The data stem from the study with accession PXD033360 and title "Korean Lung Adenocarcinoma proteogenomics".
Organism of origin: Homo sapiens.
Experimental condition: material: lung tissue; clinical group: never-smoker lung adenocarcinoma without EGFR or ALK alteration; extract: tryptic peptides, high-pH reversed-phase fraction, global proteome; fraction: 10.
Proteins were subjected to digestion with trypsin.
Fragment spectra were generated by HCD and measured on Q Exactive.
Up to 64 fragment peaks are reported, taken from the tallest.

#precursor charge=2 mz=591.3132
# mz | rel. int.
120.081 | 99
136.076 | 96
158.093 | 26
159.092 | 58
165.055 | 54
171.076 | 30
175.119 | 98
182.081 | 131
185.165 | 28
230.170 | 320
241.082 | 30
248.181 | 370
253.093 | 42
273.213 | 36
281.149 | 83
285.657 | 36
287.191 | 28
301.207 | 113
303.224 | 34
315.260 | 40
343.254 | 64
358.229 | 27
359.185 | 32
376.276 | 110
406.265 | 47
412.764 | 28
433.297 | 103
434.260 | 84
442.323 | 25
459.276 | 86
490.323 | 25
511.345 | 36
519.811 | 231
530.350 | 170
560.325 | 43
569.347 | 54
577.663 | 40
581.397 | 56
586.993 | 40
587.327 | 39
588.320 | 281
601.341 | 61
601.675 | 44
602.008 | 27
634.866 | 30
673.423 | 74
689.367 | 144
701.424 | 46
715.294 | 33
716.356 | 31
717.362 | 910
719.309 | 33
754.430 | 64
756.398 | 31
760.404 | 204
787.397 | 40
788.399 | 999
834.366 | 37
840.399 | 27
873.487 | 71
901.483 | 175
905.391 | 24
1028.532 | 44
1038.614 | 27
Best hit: [TMT6plex]-AGTEEAIVY, 99%
Modified residues: a TMT 6/10/11-plex tag on the N-terminus | Calculated monoisotopic mass: 1180.6179 Da | Precursor error: -5.1 ppm | Explained intensity: 57% | Cleavages seen: 8 of 8 | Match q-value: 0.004 | Protein: Omega-amidase NIT2 (NIT2, Q9NQR4) | Species: Homo sapiens | Neutral mass: 1180.612 Da | Order not fixed by the main ion series: none
Annotation: 136.076 -> imm Y | 182.081 -> y_1 | 230.170 -> intact tag | 273.213 -> a_1 | 281.149 -> y_2 | 301.207 -> b_1 | 358.229 -> b_2 | 459.276 -> b_3 | 560.325 -> a_4 | 588.320 -> b_4 | 689.367 -> a_5 | 717.362 -> b_5 | 760.404 -> a_6 | 788.399 -> b_6 | 873.487 -> a_7 | 901.483 -> b_7